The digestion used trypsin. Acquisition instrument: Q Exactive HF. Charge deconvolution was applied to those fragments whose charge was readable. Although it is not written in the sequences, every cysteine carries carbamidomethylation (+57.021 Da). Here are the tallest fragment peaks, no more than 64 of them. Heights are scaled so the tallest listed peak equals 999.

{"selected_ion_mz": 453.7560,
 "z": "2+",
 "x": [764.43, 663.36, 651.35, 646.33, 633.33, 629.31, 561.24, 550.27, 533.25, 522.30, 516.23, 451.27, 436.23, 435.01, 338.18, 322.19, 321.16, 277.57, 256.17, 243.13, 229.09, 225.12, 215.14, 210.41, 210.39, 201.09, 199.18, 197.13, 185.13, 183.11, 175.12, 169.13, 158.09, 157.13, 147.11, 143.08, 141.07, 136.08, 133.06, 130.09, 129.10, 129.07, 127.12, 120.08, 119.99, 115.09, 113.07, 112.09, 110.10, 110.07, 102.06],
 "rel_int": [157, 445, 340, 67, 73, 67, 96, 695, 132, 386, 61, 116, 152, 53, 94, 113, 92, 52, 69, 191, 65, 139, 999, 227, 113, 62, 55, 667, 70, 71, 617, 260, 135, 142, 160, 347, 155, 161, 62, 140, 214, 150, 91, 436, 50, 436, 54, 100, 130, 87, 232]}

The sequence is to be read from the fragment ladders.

With m/z 453.7560 and charge 2+, the precursor has a neutral mass of 905.497 Da.

Take water plus a proton (19.018) as the start and read the y series from the C-terminus:
y1 175.12: +156.10 = R
y2 338.18: +163.06 = Y
y3 451.27: +113.09 = L/I
y4 522.30: +71.03 = A
y5 651.35: +129.05 = E
y6 764.43: +113.08 = L/I
Delta mass, final y ion to intact peptide (MH+): 142.07 = tentatively A + A

Here is the b series, read from the N-terminus and starting from a proton (1.007):
b2 143.08: +142.07 = tentatively A + A
b3 256.17: +113.09 = L/I

Combined: [142.07 Da]LEALYR. These steps give only the mass of each gap. L stands for leucine or isoleucine, which have the same mass.

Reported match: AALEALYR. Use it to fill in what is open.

AA weighs 142.074, for the gap of 142.07.
The peptide's calculated mass is 905.497 Da.

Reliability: 0.99
Fragment assignments:
  175.12 y1
  115.09 a2
  522.30 y4
  143.08 b2
  651.35 y5
  102.06 imm E
  136.08 imm Y
  764.43 y6
  158.09 y1-NH3
  451.27 y3
  112.09 imm R-NH3
  338.18 y2
  321.16 y2-NH3
  633.33 y5-H2O
  256.17 b3